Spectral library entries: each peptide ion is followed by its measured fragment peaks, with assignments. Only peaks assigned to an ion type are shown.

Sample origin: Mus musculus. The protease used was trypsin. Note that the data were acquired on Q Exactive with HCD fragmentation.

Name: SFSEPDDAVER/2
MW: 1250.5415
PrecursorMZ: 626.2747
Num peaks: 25
102.055 5 imm(E)
120.080 20 imm(F)
158.092 3 y1-17
175.118 20 y1
185.091 3 internal-PD-28
189.086 7 internal-SE-28
199.071 5 internal-SE-18
207.112 100 a2
213.086 4 internal-PD
217.081 9 internal-SE
217.096 3 b2-18
235.107 30 b2
304.128 20 b3-18
304.160 5 y2
322.139 10 b3
401.190 19 y7^2
403.229 4 y3
433.171 5 b4-18
474.266 20 y4
589.293 22 y5
704.318 9 y6
801.371 88 y7
912.401 4 y8-18
930.414 6 y8
1017.445 37 y9
P(correct): 99%

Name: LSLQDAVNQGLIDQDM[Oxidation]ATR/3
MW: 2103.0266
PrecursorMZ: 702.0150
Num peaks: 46
158.092 6 y1-17
173.128 14 a2
175.118 17 y1
183.112 6 b2-18
187.071 6 internal-DA
201.123 22 b2
242.149 10 internal-LQ
243.108 26 internal-NQ
244.092 15 internal-QD
276.166 10 y2
286.139 8 internal-DAV
296.196 12 b3-18
300.129 12 internal-NQG
315.129 7 internal-QDA
329.180 6 internal-SLQ
347.203 13 y3
357.176 10 internal-LQD
359.119 8 internal-DQD
413.213 9 internal-AVNQ
430.240 27 y4-64
442.265 10 b4
444.208 6 internal-SLQD
494.237 18 y4
539.281 9 b5-18
545.266 18 y5-64
557.291 8 b5
609.264 24 y5
610.318 12 b6-18
628.328 18 b6
673.325 38 y6-64
709.385 8 b7-18
720.296 12 y6-17
727.397 16 b7
737.322 38 y6
788.351 87 y7-64
835.325 7 y7-17
841.442 6 b8
852.349 100 y7
901.435 69 y8-64
965.433 68 y8
1009.495 12 b10-17
1014.520 12 y9-64
1026.520 18 b10
1071.541 20 y10-64
1078.516 9 y9
1135.539 20 y10
P(correct): 99%

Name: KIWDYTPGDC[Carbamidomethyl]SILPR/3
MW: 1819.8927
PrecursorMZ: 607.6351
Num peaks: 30
127.086 11 internal-PG-28
133.042 11 imm(C(cam))
136.075 48 imm(Y)
155.081 31 internal-PG
158.092 11 y1-17
159.091 14 imm(W)
173.128 12 internal-SI-28
175.118 59 y1
201.122 23 internal-SI
255.144 34 y2-17
270.107 70 internal-PGD
272.171 73 y2
302.113 19 internal-WD
385.254 65 y3
428.264 16 b3
465.177 11 internal-WDY
498.339 54 y4
507.754 68 y9^2
543.291 31 b4
566.223 16 internal-WDYT
585.371 100 y5
706.352 27 b5
745.401 67 y6
779.401 13 a6
789.390 18 b6-18
807.401 49 b6
860.429 30 y7
917.448 82 y8
997.477 13 y9-17
1014.501 53 y9
P(correct): 99%

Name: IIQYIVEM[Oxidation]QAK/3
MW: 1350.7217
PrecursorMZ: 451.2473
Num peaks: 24
101.071 38 imm(Q)
102.055 9 imm(E)
129.102 19 y1-18
130.086 9 y1-17
136.075 41 imm(Y)
147.112 14 y1
199.180 45 a2
201.122 13 y2-17
218.149 12 y2
227.174 31 b2
328.198 9 y3-18
329.181 19 y3-17
346.207 11 y3
355.233 100 b3
405.212 26 internal-IQY
429.244 20 y4-64
490.301 16 a4
493.242 23 y4
518.296 33 b4
558.286 36 y5-64
604.274 13 y5-18
622.285 48 y5
657.355 34 y6-64
721.352 37 y6
P(correct): 99%

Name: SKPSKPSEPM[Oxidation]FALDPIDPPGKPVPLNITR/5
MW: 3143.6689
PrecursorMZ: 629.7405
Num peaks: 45
216.134 15 b2
229.118 3 internal-LD
245.095 4 internal-PM[Oxidation]
283.175 18 internal-PGK
313.186 9 b3
314.133 3 internal-PSE
326.170 19 internal-LDP
357.218 7 y6^2
380.228 14 internal-PPGK
389.249 2 y3
430.261 8 y12^3
435.216 2 b12^3
441.196 3 internal-DPID
447.223 2 internal-FALD
463.201 2 internal-PM[Oxidation]FA
479.296 4 internal-PGKPV
503.293 9 y4
528.314 3 b5
543.267 8 b10^2
547.836 2 y10^2
576.351 5 internal-PPGKPV
596.363 18 y11^2
616.376 4 y5
616.801 9 b11^2
626.313 6 internal-PSKPSE
636.377 2 y12-17^2
644.889 100 y12^2
652.319 11 b12^2
691.311 6 internal-PM[Oxidation]FALD
702.402 8 y13^2
708.862 3 b13^2
713.429 21 y6
757.369 2 b14-18^2
766.375 21 b14^2
807.471 3 y15^2
807.971 4 y15^2 iso1
812.501 2 y7
814.903 4 b15^2
841.440 4 b8
909.549 63 y8
1085.532 2 b10
1094.666 6 y10
1191.717 9 y11
1288.778 2 y12
1531.751 2 b14
P(correct): 99%